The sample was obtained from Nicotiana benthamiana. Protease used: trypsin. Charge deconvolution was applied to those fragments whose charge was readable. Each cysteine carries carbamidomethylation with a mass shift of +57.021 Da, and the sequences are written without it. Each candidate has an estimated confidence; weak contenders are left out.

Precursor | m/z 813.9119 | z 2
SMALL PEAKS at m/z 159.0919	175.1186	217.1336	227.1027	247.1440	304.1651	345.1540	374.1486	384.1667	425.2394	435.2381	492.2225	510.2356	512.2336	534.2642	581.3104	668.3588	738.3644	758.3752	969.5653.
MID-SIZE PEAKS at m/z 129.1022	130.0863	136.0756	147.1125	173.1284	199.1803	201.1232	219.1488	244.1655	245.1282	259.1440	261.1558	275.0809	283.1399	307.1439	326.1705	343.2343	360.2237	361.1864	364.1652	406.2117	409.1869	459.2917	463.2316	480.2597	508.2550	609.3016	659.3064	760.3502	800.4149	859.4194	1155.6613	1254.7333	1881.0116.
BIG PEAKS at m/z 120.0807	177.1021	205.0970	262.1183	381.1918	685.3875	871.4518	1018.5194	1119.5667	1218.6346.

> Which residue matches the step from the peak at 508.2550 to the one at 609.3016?
The gap comes to 101.0466. The residue that fits is threonine (T), residue mass 101.0477.

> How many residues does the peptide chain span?
A total of 15 residues.

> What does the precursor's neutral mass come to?
1625.809 Da, the result of (m/z minus 1.00728) times 2.

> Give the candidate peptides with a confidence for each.
GFGFVTFADPEVVNK, very high

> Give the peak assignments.
147.1125 y1; 261.1558 y2; 360.2237 y3; 459.2917 y4; 685.3875 y6; 800.4149 y7; 871.4518 y8; 1018.5194 y9; 1119.5667 y10; 1218.6346 y11; 205.0970 b2; 262.1183 b3; 409.1869 b4; 508.2550 b5; 609.3016 b6; 129.1022 y1-H2O; 130.0863 y1-NH3; 668.3588 y6-NH3; 738.3644 b7-H2O; 177.1021 a2; 381.1918 a4; 480.2597 a5; 581.3104 a6; 173.1284 VT-CO internal; 201.1232 VT internal; 219.1488 FV-CO internal; 227.1027 PE internal; 247.1440 FV internal; 304.1651 GFV internal; 326.1705 PEV internal; 425.2394 PEVV internal; 120.0807 immonium F

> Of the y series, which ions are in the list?
y1, y2, y3, y4, y6, y7, y8, y9, y10 and y11.

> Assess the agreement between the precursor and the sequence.
The calculated m/z equals 813.9118; accordingly, the error equals +0.2 ppm.